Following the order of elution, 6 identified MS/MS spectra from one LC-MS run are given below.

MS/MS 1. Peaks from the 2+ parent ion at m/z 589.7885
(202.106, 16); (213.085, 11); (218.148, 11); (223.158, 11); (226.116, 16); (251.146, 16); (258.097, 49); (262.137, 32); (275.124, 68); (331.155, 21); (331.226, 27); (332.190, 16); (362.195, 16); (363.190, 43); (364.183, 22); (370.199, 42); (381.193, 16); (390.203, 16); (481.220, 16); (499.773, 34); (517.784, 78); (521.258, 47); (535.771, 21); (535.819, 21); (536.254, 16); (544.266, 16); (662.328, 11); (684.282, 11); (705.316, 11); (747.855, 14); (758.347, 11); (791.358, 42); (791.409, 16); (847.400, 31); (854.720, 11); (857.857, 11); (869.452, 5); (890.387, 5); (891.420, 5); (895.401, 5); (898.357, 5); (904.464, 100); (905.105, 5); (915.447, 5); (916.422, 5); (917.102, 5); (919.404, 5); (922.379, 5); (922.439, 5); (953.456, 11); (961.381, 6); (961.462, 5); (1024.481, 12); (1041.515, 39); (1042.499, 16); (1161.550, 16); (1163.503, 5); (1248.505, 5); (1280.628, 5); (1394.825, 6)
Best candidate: HHLEAMQNAK - 99%
Labelled peaks: y2+ (218.148), b2+ (275.124), y3+ (332.190), b3-H2O+ (370.199), b8++ (481.220), y9++ (521.258), y6+ (662.328), y7+ (791.358), b7+ (847.400), y8+ (904.464), y9-NH3+ (1024.481), y9+ (1041.515)

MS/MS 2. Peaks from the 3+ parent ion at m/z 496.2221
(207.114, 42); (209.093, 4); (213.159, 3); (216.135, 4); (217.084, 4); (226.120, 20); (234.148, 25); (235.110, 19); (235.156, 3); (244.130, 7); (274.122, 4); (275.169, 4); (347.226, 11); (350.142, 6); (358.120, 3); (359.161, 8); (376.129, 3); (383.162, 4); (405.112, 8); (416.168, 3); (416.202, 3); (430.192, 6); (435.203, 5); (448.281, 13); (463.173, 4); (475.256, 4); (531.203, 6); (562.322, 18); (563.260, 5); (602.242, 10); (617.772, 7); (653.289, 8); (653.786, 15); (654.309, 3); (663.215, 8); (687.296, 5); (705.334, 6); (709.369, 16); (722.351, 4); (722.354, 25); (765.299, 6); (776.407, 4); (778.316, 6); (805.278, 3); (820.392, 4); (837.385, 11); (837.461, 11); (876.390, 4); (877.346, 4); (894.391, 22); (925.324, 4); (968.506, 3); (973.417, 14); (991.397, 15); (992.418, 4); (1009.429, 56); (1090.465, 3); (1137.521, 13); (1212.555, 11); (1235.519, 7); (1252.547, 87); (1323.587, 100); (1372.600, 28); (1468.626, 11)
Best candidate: YADKDGDC(cam)NTLSK - 99%
Labelled peaks: a2+ (207.114), y2-H2O+ (216.135), y2+ (234.148), b2+ (235.110), int. DK (244.130), y3+ (347.226), int. C(cam)NT-H2O (358.120), int. C(cam)NT (376.129), b7++ (383.162), int. ADKD (430.192), y4+ (448.281), b8++ (463.173), y5+ (562.322), y11-H2O++ (617.772), y12-H2O++ (653.289), y12-NH3++ (653.786), y6-NH3+ (705.334), y6+ (722.351), b7+ (765.299), y7+ (837.385), y8-H2O+ (876.390), y8+ (894.391), b8+ (925.324), y9-H2O+ (991.397), y9-NH3+ (992.418), y9+ (1009.429), y10+ (1137.521), b11-H2O+ (1235.519), y11+ (1252.547), y12+ (1323.587)

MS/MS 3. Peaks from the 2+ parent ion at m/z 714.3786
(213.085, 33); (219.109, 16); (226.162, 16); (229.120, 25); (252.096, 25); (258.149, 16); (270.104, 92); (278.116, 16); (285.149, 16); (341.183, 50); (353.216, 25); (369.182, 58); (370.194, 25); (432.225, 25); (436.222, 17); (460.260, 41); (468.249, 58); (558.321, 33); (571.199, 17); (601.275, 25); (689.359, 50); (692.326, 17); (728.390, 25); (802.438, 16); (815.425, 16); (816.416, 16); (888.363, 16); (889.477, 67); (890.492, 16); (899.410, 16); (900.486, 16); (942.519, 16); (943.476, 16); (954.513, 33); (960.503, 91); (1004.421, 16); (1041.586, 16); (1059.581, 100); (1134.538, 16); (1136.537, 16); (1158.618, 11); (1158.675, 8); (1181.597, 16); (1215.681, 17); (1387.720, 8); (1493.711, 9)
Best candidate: DPGVVASLTQQNAK - 99%
Labelled peaks: b2+ (213.085), b3-H2O+ (252.096), b3+ (270.104), a4+ (341.183), int. PGVV (353.216), b4+ (369.182), y4+ (460.260), b5+ (468.249), y6+ (689.359), y7+ (802.438), y8+ (889.477), y9-NH3+ (943.476), y9+ (960.503), y10-H2O+ (1041.586), y10+ (1059.581), y12+ (1215.681)

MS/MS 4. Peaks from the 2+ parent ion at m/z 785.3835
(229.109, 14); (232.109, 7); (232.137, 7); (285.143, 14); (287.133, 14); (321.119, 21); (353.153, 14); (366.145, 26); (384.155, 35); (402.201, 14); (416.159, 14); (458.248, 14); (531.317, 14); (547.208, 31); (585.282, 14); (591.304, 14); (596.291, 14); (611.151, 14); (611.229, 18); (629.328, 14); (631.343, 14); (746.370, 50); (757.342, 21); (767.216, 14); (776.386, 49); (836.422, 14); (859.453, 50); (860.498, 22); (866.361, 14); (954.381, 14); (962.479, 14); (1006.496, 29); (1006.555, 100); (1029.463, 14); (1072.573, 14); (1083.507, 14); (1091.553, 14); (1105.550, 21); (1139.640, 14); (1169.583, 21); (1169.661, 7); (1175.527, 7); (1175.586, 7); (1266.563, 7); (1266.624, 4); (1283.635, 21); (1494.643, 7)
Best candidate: QGTNYFIDTNQLR - 90%
Labelled peaks: b3+ (287.133), b5-NH3+ (547.208), y5+ (631.343), y6+ (746.370), y7+ (859.453), y9+ (1169.583), y10+ (1283.635)

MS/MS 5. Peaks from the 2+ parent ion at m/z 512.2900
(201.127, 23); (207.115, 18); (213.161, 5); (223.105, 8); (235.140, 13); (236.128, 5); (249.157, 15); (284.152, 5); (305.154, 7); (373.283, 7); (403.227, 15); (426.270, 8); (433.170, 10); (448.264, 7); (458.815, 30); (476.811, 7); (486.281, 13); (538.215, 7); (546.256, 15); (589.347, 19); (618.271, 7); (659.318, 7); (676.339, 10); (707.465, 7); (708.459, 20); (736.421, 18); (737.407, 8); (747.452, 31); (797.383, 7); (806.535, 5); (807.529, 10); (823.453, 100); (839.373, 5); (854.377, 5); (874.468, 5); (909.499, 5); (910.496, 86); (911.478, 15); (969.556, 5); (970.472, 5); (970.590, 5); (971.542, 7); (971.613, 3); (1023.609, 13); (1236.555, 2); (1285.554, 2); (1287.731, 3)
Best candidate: LSSFTDLLK - 99%
Labelled peaks: b2+ (201.127), y3+ (373.283), y7-H2O++ (403.227), y5+ (589.347), y6+ (736.421), y7+ (823.453), y8+ (910.496)

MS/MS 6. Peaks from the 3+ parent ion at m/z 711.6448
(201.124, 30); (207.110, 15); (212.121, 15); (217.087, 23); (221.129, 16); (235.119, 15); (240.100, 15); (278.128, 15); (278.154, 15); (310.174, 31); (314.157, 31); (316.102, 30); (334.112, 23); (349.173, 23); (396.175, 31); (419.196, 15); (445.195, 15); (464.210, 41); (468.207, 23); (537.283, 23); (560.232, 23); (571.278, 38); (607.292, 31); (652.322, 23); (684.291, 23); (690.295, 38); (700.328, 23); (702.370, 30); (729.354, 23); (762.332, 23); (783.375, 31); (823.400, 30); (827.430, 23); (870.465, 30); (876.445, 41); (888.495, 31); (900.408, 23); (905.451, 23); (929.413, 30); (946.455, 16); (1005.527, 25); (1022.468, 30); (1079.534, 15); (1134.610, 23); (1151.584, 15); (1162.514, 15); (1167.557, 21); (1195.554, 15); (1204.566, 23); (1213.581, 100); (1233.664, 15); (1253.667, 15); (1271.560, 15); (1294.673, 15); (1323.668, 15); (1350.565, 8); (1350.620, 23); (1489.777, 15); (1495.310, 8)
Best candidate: DSMFAAC(cam)HPFVSPDNFYK - 90%
Labelled peaks: y2+ (310.174), b3-H2O+ (316.102), b3+ (334.112), y4+ (571.278), y10++ (607.292), y6+ (783.375), y15++ (900.408), y10-H2O+ (1195.554), y10+ (1213.581), b12+ (1350.565), y11+ (1350.620)

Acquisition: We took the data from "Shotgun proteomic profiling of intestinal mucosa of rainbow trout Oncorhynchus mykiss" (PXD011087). Origin (species): Oncorhynchus mykiss. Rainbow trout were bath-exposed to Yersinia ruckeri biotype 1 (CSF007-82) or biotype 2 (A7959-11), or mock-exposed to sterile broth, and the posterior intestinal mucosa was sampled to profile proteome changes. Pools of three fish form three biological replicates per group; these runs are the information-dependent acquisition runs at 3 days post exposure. Conditions of this sample: material: posterior intestinal mucosa; treatment: mock exposure (sterile tryptic soya broth); time: 3 days post exposure; extract: FASP tryptic digest. Digestion protease: trypsin. Data were collected on TripleTOF 5600.